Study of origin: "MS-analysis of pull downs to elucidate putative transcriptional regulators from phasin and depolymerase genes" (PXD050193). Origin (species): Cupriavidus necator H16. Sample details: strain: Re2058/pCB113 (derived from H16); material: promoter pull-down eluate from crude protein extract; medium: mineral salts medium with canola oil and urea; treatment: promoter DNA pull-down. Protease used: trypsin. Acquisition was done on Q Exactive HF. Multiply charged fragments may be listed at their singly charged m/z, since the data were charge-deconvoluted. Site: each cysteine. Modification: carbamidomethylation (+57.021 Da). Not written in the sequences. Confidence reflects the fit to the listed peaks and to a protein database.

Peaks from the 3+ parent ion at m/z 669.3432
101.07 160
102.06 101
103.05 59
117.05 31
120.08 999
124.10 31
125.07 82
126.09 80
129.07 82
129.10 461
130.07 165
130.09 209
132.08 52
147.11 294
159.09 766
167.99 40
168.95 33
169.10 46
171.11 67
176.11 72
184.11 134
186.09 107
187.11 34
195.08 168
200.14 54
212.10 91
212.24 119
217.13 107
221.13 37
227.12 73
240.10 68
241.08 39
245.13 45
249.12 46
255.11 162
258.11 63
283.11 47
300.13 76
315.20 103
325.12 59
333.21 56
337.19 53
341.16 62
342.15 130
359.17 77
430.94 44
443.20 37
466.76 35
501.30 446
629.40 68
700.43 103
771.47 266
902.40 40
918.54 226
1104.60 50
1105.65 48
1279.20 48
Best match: NPFTGQEQWFAAKPASVK
Reliability: 99%
Modified residues: none | Molecular formula: C93H136N24O26 | Monoisotopic mass: 2005.0058 Da | Matched intensity: 77% | Source protein: DNA-binding protein (PHG287, Q7WX55) | Residues: 116-133 | Organism: Cupriavidus necator
Peak identities: 101.07 [Imm-Q]; 102.06 [Imm-E]; 120.08 [Imm-F]; 129.10 [y1-H2O+]; 130.09 [y1-NH3+]; 147.11 [y1+]; 159.09 [Imm-W]; 169.10 [int PA]; 184.11 [a2+]; 186.09 [int GQ]; 187.11 [int SV]; 195.08 [b2-NH3+]; 200.14 [int AK]; 212.10 [b2+]; 217.13 [int PF-CO]; 221.13 [int FT-CO]; 240.10 [int QE-H2O]; 245.13 [int PF]; 249.12 [int FT]; 258.11 [int QE]; 315.20 [y6++]; 333.21 [y3+]; 341.16 [b3-H2O+]; 342.15 [b3-NH3+]; 359.17 [b3+]; 443.20 [b4-NH3+]; 501.30 [y5+]; 629.40 [y6+]; 700.43 [y7+]; 771.47 [y8+]; 902.40 [b8+]; 918.54 [y9+]